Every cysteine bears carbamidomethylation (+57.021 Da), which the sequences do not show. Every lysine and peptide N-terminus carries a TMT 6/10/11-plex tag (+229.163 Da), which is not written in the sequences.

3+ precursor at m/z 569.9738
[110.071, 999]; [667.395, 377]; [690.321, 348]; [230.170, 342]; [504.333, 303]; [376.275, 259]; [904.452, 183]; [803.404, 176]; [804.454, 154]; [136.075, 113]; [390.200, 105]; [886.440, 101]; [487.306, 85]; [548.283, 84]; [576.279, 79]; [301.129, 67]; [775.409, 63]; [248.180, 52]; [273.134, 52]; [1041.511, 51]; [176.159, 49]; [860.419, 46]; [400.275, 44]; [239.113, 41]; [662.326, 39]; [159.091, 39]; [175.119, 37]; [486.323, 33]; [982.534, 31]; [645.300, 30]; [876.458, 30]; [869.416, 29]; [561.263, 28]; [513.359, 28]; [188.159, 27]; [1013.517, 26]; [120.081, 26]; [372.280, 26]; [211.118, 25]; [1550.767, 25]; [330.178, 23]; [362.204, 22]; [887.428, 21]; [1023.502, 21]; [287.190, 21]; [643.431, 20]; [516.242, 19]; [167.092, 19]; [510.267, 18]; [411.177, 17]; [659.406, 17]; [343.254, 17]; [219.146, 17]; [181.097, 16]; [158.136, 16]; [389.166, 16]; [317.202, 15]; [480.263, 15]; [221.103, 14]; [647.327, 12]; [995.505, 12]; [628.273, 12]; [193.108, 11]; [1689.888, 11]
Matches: {"CWNLTHYQK": 0.99}
Calculated monoisotopic mass: 1706.8968 Da
Matched intensity: 84%
Source protein: glycogenin glucosyltransferase (NEMVEDRAFT_v1g129041, A7SRP6)
Protein positions: 94-102
Residues whose order the peaks leave open: none
Identified fragments:
[110.071, 999] immonium H; [667.395, 377] y3; [690.321, 348] b3; [230.170, 342] whole tag; [504.333, 303] y2; [376.275, 259] y1; [904.452, 183] b5; [803.404, 176] b4; [804.454, 154] y4; [136.075, 113] immonium Y; [390.200, 105] b1; [886.440, 101] b5-H2O; [487.306, 85] y2-NH3; [548.283, 84] a2; [576.279, 79] b2; [301.129, 67] int(WN); [775.409, 63] a4; [248.180, 52] n/a; [273.134, 52] int(WN-CO); [1041.511, 51] b6; [176.159, 49] n/a; [860.419, 46] n/a; [400.275, 44] n/a; [239.113, 41] int(TH); [662.326, 39] a3; [159.091, 39] immonium W; [175.119, 37] n/a; [486.323, 33] y2-H2O; [982.534, 31] n/a; [645.300, 30] n/a; [876.458, 30] a5; [869.416, 29] n/a; [561.263, 28] n/a; [513.359, 28] n/a; [188.159, 27] n/a; [1013.517, 26] a6; [120.081, 26] n/a; [372.280, 26] n/a; [211.118, 25] int(TH-CO); [1550.767, 25] n/a; [330.178, 23] n/a; [362.204, 22] a1; [887.428, 21] b5-NH3; [1023.502, 21] b6-H2O; [287.190, 21] n/a; [643.431, 20] n/a; [516.242, 19] n/a; [167.092, 19] n/a; [510.267, 18] n/a; [411.177, 17] n/a; [659.406, 17] n/a; [343.254, 17] n/a; [219.146, 17] n/a; [181.097, 16] n/a; [158.136, 16] n/a; [389.166, 16] n/a; [317.202, 15] n/a; [480.263, 15] n/a; [221.103, 14] int(TH-H2O); [647.327, 12] n/a; [995.505, 12] n/a; [628.273, 12] n/a; [193.108, 11] n/a; [1689.888, 11] n/a

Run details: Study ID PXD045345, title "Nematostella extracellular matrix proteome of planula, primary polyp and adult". The sample under study is from Nematostella vectensis. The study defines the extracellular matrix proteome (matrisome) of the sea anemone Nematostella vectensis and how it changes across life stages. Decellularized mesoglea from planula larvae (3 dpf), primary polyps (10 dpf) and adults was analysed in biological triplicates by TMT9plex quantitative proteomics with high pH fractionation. Sample conditions: material: decellularized mesoglea (extracellular matrix). Protein cleavage by trypsin. Measurements were performed with Q Exactive as the instrument.